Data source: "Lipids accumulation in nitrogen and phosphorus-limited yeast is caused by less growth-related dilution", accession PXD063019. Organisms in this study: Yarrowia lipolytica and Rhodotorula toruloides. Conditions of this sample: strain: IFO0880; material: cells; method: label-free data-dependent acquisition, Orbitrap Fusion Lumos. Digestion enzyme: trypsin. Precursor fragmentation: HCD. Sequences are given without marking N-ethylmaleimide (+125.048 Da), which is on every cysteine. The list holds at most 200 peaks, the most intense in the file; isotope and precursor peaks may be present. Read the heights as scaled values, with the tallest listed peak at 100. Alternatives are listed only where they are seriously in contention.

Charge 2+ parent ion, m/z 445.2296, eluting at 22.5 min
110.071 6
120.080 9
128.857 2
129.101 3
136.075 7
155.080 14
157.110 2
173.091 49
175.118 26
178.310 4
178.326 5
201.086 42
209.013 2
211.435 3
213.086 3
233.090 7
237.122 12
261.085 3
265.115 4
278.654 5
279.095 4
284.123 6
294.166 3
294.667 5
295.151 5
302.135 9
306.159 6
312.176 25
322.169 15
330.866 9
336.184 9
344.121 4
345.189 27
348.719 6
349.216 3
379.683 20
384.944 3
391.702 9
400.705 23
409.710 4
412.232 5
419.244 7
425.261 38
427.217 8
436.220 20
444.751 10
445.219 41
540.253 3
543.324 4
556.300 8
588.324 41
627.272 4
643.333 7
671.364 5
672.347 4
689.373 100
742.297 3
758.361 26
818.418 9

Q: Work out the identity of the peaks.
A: y1 +R (175.118); y2 +H (312.176); y3 +L (425.261); y4 +Y (588.324); y4 2+ (294.667); y5 +T (689.373); y5 2+ (345.189); y6 +E (818.418); y6 2+ (409.710); b2 +AE (201.086); b3 +T (302.135); y1-H2O (157.110); y2-H2O (294.166); y2-NH3 (295.151); y5-H2O (671.364); y5-NH3 (672.347); y5-H2O 2+ (336.184); y6-H2O 2+ (400.705); b3-H2O (284.123); a2 (173.091); precursor-H2O 2+ (436.220); int. TY-CO (237.122); int. TY (265.115); H immonium (110.071); Y immonium (136.075)

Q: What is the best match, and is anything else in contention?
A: AETYLHR [confident, 99%]

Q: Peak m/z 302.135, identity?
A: At m/z 302.135 the ion is b3, which denotes the first 3 residues (AET), charge 1+.

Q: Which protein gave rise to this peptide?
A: ATP-dependent RNA helicase DHH1 (DHH1, Q6C0X2, Yarrowia lipolytica), residues 346 to 352 (not unique: other genes encoding it, 3).